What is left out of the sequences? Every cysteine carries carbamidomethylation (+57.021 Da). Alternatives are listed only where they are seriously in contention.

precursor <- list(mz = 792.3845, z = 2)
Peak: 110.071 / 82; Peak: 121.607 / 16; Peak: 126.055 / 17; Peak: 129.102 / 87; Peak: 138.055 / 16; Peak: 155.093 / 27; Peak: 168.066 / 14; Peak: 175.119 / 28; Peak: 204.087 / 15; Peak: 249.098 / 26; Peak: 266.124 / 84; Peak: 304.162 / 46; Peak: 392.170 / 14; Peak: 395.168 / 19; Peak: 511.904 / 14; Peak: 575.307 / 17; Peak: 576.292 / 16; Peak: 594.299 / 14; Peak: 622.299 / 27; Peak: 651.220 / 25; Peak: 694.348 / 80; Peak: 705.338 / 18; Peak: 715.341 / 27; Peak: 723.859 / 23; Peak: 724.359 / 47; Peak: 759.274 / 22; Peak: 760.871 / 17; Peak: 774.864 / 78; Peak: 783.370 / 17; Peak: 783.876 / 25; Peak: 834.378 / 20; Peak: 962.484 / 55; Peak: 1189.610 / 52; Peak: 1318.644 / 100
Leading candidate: HQENIKEEALGCR
Confidence: 99%
Modified residues: only the fixed ones
Theoretical neutral mass: 1582.7522 Da
Error: +1.4 ppm
Backbone bonds with an ion: 9 of 12
Precursor neutral mass: 1582.754 Da
Residues whose order the peaks leave open: N4-I5, A9-L10, G11-C12
Assignments: imm(H) (110.071), y1 (175.119), b2-NH3 (249.098), b2 (266.124), y3 (392.170), b3 (395.168), y5 (576.292), a5 (594.299), b5 (622.299), y6 (705.338), y12-NH3++ (715.341), y12++ (723.859), p-H2O++ (783.370), p-NH3++ (783.876), y7 (834.378), y8 (962.484), y10 (1189.610), y11 (1318.644)

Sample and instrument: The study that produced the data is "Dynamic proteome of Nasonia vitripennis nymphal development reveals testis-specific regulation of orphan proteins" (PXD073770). Biological source: Nasonia vitripennis. Proteolysis was carried out with trypsin. The mass spectrometer was Q Exactive HF.